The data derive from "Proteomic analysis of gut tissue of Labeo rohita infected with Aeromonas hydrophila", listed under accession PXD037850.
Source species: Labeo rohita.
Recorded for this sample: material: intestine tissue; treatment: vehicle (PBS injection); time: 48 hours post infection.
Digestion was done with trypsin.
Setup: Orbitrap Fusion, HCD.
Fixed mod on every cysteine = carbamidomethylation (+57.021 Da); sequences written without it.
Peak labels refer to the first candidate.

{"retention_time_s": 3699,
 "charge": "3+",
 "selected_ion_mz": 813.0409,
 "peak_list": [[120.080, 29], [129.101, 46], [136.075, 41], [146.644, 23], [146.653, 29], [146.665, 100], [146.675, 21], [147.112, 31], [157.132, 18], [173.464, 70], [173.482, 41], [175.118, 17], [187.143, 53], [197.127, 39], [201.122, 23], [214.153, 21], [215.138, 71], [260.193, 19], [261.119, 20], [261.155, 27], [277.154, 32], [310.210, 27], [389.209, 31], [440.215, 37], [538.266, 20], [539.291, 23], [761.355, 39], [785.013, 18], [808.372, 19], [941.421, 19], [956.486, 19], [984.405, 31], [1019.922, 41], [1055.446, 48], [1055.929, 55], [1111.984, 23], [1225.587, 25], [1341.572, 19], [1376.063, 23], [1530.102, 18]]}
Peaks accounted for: {"y1+ +K": 147.11, "y2+ +N": 261.16, "y3+ +Q": 389.21, "y10+": 1225.59, "y16++": 984.41, "y17++ +A": 1019.92, "y18++ +A": 1055.45, "y19++ +I": 1111.98, "b2+ +LT": 215.14, "y1-H2O+": 129.10, "b2-H2O+": 197.13, "b3-H2O+": 310.21, "a2+": 187.14, "Y immonium": 136.08}
Peptide call: LTIAASDQDHCGCYTLELQNK [fairly high]
Modified residues: only the fixed ones | Chemical formula: C101H161N29O37S2 | Theoretical neutral mass: 2436.1050 Da | Matched intensity: 41% | Backbone bonds with an ion: 8 of 20 | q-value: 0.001 | Observed mass: 2436.101 Da | Stretches of unproven order: L1-T2, S6-C11, G12-L18